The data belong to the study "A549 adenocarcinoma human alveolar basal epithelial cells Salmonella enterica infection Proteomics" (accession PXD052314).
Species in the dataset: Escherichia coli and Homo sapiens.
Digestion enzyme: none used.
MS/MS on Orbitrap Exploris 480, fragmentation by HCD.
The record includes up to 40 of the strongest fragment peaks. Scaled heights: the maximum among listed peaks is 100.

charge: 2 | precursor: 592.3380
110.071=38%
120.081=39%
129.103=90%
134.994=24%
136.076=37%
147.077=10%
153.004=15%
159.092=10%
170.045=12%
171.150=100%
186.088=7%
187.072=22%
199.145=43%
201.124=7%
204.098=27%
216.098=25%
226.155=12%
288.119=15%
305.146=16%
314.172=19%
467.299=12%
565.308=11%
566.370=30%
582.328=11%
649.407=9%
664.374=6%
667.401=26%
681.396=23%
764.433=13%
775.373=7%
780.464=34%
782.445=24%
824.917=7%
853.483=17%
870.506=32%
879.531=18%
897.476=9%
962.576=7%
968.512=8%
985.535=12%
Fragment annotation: 171.150 [a_2], 199.145 [b_2], 780.464 [b_7], 870.506 [y_8], 566.370 [PKQLV internal], 204.098 [y_2], 216.098 [TN internal], 187.072 [y_2-NH3], 314.172 [b_3], 879.531 [b_8], 853.483 [y_8-NH3], 305.146 [y_3], 288.119 [y_3-NH3], 226.155 [PK internal], 985.535 [y_9], 467.299 [PKQL internal], 968.512 [y_9-NH3], 201.124 [VT internal], 186.088 [y_2-H2O], 962.576 [b_9-H2O]
Call: VVDPKQLVTNA (prob. 0.99)
Formula: C52H90N14O17
Precursor mass error: +0.5 ppm
Bond coverage: 5 of 10
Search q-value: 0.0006
Precursor neutral mass: 1182.661 Da